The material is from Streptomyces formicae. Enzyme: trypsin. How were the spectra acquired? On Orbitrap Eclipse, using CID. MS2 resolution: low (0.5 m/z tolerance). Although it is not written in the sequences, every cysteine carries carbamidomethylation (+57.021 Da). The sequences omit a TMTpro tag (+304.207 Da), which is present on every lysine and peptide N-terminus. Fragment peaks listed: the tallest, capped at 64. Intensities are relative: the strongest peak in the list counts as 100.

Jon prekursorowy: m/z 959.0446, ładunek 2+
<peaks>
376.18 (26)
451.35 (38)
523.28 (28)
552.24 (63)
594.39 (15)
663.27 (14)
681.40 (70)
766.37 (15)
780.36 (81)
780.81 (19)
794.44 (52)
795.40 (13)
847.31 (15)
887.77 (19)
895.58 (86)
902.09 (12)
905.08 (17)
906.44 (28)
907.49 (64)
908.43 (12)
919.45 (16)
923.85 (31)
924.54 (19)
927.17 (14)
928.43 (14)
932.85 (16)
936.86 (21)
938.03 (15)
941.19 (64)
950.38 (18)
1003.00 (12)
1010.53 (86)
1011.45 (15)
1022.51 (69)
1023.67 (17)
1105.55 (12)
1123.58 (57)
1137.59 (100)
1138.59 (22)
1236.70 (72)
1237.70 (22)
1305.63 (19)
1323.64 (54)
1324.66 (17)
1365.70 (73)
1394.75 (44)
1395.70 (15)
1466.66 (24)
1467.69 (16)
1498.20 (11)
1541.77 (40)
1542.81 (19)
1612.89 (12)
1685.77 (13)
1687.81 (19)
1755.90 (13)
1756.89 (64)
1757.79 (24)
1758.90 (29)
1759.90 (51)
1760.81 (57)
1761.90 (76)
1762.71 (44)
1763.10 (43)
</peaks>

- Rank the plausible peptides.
  AFASLIDDVETK
Conf.: 0.99

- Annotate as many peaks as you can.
  - b1, 376.18
- y1, 451.35
- b2, 523.28
- y2, 552.24
- b3, 594.39
- b4-H2O, 663.27
- y3 or b4, 681.40
- a5, 766.37
- y4, 780.36
- b5, 794.44
- b5 M+1, 795.40
- y5, 895.58
- b6, 907.49
- b6 M+1, 908.43
- y6, 1010.53
- y6 M+1, 1011.45
- b7, 1022.51
- b7 M+1, 1023.67
- y7-H2O, 1105.55
- y7, 1123.58
- b8, 1137.59
- b8 M+1, 1138.59
- y8, 1236.70
- y8 M+1, 1237.70
- y9-H2O, 1305.63
- y9, 1323.64
- y9 M+1, 1324.66
- b10, 1365.70
- y10, 1394.75
- y10 M+1, 1395.70
- b11, 1466.66
- b11 M+1, 1467.69
- y11, 1541.77
- y11 M+1, 1542.81

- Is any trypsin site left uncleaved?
  None present.

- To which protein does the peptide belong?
  Metallo-beta-lactamase superfamily protein (KY5_1890, A0A291Q5U4), residues 171 to 182.

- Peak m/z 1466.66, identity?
  At m/z 1466.66: b11, corresponding to the first 11 residues (AFASLIDDVET), charge 1+.

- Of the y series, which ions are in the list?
  y1, y2, y4, y5, y6, y7, y8, y9, y10 and y11.